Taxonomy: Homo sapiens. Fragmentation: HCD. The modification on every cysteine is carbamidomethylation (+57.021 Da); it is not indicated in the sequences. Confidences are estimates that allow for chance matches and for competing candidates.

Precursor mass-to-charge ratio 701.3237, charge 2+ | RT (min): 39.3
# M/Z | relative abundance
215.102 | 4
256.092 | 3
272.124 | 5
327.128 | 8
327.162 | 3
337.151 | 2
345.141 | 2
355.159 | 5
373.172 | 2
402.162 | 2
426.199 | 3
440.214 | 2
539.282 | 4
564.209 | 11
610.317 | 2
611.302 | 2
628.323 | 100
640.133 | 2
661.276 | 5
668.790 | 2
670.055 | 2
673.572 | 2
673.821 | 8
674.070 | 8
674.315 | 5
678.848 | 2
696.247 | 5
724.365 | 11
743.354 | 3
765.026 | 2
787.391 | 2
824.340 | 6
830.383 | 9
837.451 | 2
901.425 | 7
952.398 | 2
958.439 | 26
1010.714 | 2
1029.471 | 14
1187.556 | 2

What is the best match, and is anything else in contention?
* VDGTAGASDPPCVR 0.99

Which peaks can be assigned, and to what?
628.32 y5
743.35 y6
830.38 y7
901.43 y8
958.44 y9
1029.47 y10
1187.56 y12
215.10 b2
272.12 b3
373.17 b4
611.30 y5-NH3
355.16 b4-H2O
426.20 b5-H2O
345.14 internal DGTA

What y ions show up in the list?
y5, y6, y7, y8, y9, y10 and y12.

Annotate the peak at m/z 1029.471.
The signal at m/z 1029.471 is annotated y10: the last 10 residues (AGASDPPCVR), charge 1+.

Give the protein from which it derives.
Kinesin-like protein KIF22 (KIF22, Q14807), residues 54 to 67.

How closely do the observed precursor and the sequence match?
Calculated m/z: 701.3250; error: -1.8 ppm.